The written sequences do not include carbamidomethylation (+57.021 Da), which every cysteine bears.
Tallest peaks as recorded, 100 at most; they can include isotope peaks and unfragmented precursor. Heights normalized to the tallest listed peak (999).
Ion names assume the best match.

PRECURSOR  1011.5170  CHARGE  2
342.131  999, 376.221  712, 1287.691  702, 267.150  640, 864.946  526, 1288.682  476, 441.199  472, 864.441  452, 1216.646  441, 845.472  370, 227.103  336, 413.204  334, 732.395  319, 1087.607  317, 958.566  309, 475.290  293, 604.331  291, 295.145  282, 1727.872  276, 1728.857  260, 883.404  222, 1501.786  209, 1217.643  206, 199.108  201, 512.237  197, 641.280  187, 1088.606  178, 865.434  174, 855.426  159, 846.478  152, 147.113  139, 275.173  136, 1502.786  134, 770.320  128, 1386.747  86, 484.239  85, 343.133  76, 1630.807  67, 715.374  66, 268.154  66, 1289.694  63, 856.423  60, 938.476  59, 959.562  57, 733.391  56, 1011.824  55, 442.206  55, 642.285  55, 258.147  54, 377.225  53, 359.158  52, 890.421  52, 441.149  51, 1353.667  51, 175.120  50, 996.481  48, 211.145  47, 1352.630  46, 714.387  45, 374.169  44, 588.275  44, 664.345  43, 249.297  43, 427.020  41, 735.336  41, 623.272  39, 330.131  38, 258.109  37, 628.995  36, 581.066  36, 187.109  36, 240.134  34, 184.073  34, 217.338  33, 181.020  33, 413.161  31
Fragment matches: y1 at 147.11; y2 at 275.17; y3 at 376.22; y4 at 475.29; y5 at 604.33; y6 at 732.40; y7 at 845.47; y8 at 958.57; y9 at 1087.61; y10 at 1216.65; y11 at 1287.69; y12 at 1386.75; y13 at 1501.79; y14 at 1630.81; y15 at 1727.87; y15++ at 864.44; b2 at 295.15; b6 at 735.34; y2-NH3 at 258.15; y6-H2O at 714.39; a2 at 267.15; PE-CO internal at 199.11; PE internal at 227.10; QE internal at 258.11; AEE internal at 330.13; PED internal at 342.13; FPE internal at 374.17; PEDV internal at 441.20; PEDVA internal at 512.24; PEDVAE internal at 641.28; a2 13C at 268.15; PED internal 13C at 343.13; y3 13C at 377.23; PEDV internal 13C at 442.21; PEDVAE internal 13C at 642.29; y7 13C at 846.48; y15++ 13C at 864.95; y8 13C at 959.56; y9 13C at 1088.61; y10 13C at 1217.64; y13 13C at 1502.79
Best match: FFPEDVAEELIQEVTQK
Confidence: confident
Chemical formula: C92H140N20O31; Precursor error: +9.9 ppm; Share of listed intensity explained: 77%; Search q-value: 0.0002; Order not shown by the fragments: none

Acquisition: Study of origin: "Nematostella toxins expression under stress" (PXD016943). Biological source: Nematostella vectensis. Experimental condition: material: whole polyps (3 females pooled); strain: North Carolina population; treatment: control (20 °C, normal conditions). The digesting enzyme was trypsin. Fragmentation: HCD; instrument: Q Exactive.